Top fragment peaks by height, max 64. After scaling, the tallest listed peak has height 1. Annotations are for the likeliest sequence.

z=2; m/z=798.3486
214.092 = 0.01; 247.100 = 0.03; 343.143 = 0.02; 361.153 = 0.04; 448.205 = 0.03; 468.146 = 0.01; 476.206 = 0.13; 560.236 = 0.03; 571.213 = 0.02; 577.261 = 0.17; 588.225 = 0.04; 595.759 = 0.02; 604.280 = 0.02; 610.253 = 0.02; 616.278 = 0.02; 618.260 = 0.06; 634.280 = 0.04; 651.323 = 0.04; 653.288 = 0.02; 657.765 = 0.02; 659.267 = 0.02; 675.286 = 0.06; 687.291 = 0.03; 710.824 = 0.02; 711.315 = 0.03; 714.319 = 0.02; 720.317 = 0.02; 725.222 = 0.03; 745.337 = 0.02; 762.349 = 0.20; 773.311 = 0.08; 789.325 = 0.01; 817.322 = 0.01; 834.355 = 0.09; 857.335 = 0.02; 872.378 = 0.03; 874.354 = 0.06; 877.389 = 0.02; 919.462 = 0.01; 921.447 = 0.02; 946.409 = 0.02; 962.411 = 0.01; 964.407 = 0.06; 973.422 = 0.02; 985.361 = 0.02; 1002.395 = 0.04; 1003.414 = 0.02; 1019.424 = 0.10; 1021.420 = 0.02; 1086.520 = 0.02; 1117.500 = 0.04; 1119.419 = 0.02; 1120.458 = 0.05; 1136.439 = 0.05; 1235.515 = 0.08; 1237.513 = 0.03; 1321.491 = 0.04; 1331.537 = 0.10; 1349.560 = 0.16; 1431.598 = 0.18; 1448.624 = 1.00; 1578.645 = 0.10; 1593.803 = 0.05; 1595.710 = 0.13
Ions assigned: 834.36: y8, 962.41: y9, 1019.42: y10, 1120.46: y11, 577.26: b5, 634.28: b6, 762.35: b7, 877.39: b8, 964.41: b9, 1021.42: b10, 1136.44: b11, 1235.52: b12, 1349.56: b13, 1448.62: b14, 817.32: y8-17, 1002.40: y10-17, 560.24: b5-17, 616.28: b6-18, 946.41: b9-18, 1003.41: b10-18, 1119.42: b11-17, 1331.54: b13-18, 1431.60: b14-17
Candidates, best first:
1. M(+15.99)SQLTGQN(+0.98)SGDVNVE: good, 95%
Theoretical neutral mass: 1594.6781 Da
Precursor error: +2.9 ppm
Explained intensity: 63%
Bonds covered: 11 of 14
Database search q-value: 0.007
Source protein: Keratin, type I cytoskeletal 9 (KRT9, P35527)
Location: 296-310
Residues whose order the peaks leave open: M1-L4

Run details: The biological material was derived from Caenorhabditis elegans. Enzyme used for proteolysis: Glu-C.